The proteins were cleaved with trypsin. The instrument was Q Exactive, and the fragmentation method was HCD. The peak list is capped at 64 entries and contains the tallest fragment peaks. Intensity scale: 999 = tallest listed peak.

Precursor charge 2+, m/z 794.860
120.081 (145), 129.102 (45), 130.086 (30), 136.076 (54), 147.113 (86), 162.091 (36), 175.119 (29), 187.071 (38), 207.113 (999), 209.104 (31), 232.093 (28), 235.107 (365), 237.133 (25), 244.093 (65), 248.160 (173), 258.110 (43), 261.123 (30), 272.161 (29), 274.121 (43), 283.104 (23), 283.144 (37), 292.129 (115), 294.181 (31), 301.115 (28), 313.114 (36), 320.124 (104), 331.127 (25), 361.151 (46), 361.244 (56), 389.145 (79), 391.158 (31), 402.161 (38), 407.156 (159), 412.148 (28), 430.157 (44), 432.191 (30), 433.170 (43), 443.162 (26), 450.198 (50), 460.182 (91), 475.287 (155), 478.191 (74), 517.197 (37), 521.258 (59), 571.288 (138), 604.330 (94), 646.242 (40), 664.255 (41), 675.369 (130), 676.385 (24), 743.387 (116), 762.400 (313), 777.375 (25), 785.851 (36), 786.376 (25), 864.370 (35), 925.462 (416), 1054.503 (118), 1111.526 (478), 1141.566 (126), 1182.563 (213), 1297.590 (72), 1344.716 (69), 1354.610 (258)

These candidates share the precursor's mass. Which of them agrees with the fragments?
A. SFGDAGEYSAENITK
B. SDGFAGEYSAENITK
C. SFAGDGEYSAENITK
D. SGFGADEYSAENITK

Pick A, SFGDAGEYSAENITK. Matching the b and y ions to the spectrum gives 18 for A, 14 for B, 14 for C and 12 for D.

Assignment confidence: very strong
Peaks accounted for: F immonium = 120.08; y1-H2O = 129.10; y1-NH3 = 130.09; Y immonium = 136.08; y1 = 147.11; internal-DA = 187.07; a2 = 207.11; b2 = 235.11; internal-EN = 244.09; y2 = 248.16; internal-AGE = 258.11; b3-H2O = 274.12; b3 = 292.13; internal-GDAG = 301.12; internal-FGD = 320.12; y3 = 361.24; b4-H2O = 389.15; internal-FGDA = 391.16; internal-SAEN = 402.16; b4 = 407.16; a5 = 450.20; b5-H2O = 460.18; y4 = 475.29; b5 = 478.19; y5 = 604.33; b7-H2O = 646.24; b7 = 664.26; y6 = 675.37; y7 = 762.40; parent-H2O 2+ = 785.85; y8 = 925.46; y9 = 1054.50; y10 = 1111.53; y11 = 1182.56; y12 = 1297.59; y13 = 1354.61